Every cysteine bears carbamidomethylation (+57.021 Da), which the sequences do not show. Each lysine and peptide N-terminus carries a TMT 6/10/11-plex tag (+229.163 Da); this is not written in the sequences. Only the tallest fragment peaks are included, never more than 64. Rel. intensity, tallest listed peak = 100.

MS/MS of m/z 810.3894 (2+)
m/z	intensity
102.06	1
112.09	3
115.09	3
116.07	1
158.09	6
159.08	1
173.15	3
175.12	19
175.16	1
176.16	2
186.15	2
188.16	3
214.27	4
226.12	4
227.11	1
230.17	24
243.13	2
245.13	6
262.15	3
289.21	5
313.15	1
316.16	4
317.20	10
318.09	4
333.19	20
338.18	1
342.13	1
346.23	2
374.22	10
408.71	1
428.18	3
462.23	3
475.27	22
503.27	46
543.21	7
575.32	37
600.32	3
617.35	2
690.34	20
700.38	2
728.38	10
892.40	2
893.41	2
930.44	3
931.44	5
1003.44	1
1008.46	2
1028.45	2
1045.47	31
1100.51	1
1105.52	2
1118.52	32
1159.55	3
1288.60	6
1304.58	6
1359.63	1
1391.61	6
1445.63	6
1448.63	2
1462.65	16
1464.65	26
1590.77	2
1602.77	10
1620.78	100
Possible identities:
#1 SGEPQSDDIEASR, 0.99
Mods: only the fixed ones
Calculated mass: 1618.7637 Da
Cleavages seen: 11 of 12
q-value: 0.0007
Protein match: Ubiquitin-protein ligase E3A (UBE3A, Q05086)
Residues: 11-23
Species: Homo sapiens
Precursor neutral mass: 1618.764 Da
Ion assignments:
y1	175.12
y2	262.15
y3	333.19
y4	462.23
y5	575.32
y6	690.34
y8	892.40
b1	317.20
b2	374.22
b3	503.27
b4	600.32
b5	728.38
b7	930.44
b8	1045.47
y1-NH3	158.09
y2-NH3	245.13
y3-NH3	316.16
y9-NH3	1003.44
a1	289.21
a2	346.23
a3	475.27
a5	700.38
internal-AS	159.08
internal-PQ	226.12
internal-IE	243.13
internal-PQS	313.15
internal-SDD	318.09
internal-PQSD	428.18
internal-PQSDD	543.21
imm(E)	102.06
imm(R-NH3)	112.09
whole tag	230.17
y8 iso1	893.41

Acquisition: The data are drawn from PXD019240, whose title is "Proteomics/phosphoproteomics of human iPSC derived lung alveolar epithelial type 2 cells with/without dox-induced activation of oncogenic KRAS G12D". organism=Homo sapiens. Sample details: strain: iPSC line with NKX2-1 GFP and SFTPC tdTomato reporters; material: iPSC-derived alveolar epithelial type 2 cells; genotype: doxycycline-inducible KRAS G12D in AAVS1; extract: whole proteome; tmt mix: doxycycline vs vehicle. Proteolysis: trypsin. Data were collected on Q Exactive HF-X. Where isotope peaks gave a fragment's charge, it was converted to its singly charged m/z.